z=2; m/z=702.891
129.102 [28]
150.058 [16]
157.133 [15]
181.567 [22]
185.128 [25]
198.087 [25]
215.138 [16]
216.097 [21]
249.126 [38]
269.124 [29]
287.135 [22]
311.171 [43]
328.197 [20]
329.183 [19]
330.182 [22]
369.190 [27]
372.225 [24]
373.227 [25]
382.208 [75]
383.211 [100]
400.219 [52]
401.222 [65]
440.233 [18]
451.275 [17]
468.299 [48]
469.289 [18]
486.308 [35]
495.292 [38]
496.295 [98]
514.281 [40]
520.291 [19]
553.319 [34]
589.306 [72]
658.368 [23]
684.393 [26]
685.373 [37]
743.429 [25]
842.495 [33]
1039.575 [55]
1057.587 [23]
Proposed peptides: {"LADKTTLVAGSVVM": 0.99}
Modified residues: none | Monoisotopic mass: 1403.7694 Da | Bond coverage: 7 of 13 | Source protein: AP-3 complex subunit beta-2 (AP3B2, Q13367) | Residues: 191-204 | Order not shown by the fragments: L1-A2, K4-L7, A9-S11
Labelled peaks: {"150.058": "y_1", "157.133": "a_2", "185.128": "b_2", "198.087": "internal AGS-H2O", "216.097": "internal AGS", "249.126": "y_2", "330.182": "y_3-H2O", "520.291": "b_11-H2O^2", "553.319": "y_11^2", "743.429": "b_7", "842.495": "b_8", "1039.575": "b_11-H2O", "1057.587": "b_11"}

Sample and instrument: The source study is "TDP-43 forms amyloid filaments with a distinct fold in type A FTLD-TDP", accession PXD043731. Derived from Homo sapiens. Proteolysis: chymotrypsin. MS/MS on Orbitrap Eclipse, fragmentation by HCD.